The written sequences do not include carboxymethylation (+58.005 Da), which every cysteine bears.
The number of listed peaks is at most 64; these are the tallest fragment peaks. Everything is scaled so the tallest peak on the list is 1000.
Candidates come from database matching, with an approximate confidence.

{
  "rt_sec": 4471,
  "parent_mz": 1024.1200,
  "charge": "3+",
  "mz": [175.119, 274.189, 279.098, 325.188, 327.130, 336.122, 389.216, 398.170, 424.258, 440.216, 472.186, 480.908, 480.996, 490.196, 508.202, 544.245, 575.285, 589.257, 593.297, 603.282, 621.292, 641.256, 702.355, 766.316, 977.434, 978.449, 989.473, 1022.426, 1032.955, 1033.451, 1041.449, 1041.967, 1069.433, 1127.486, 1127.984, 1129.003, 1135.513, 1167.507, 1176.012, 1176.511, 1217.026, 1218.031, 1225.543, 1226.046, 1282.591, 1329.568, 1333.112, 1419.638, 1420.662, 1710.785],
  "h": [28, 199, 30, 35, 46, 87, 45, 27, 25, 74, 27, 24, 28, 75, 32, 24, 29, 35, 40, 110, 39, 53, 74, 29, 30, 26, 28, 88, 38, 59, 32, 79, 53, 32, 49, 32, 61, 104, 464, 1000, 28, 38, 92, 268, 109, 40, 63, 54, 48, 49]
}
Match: YDGATIVPGDQGADYQHFIQQCTDDVR
P(correct): 99%
Elemental formula: C131H192N36O48S
Mass error: -0.9 ppm
Explained intensity: 75%
Protein match: Coactosin-like protein (Cotl1, Q9CQI6)
Residues: 31-57
Taxon: Mus musculus
Order not fixed by the main ion series: Y1-D2, A4-T5, G9-D10, G12-D14, Y15-Q16, C22-D24
Marked peaks: 175.119 (y1), 274.189 (y2), 279.098 (b2), 336.122 (b3), 389.216 (y3), 398.170 (int PGDQ), 490.196 (b5-H2O), 508.202 (b5), 593.297 (a6), 603.282 (b6-H2O), 621.292 (b6), 702.355 (b7-H2O), 766.316 (y6), 977.434 (y16(2+)), 989.473 (b10), 1022.426 (y8), 1032.955 (y17-NH3(2+)), 1033.451 (y17-NH3(2+) M+1), 1041.449 (y17(2+)), 1127.486 (y19(2+)), 1127.984 (y19(2+) M+1), 1135.513 (y9), 1167.507 (y20-NH3(2+)), 1176.012 (y20(2+)), 1176.511 (y20(2+) M+1), 1217.026 (y21-NH3(2+)), 1225.543 (y21(2+)), 1282.591 (y10), 1419.638 (y11), 1710.785 (y13)

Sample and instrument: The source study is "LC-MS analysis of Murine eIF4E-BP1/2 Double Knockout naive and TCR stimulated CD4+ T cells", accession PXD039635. The sample material stems from Mus musculus. Sample details: material: CD4+ T cells. Proteolysis was carried out with trypsin. Spectrometer: Orbitrap Fusion.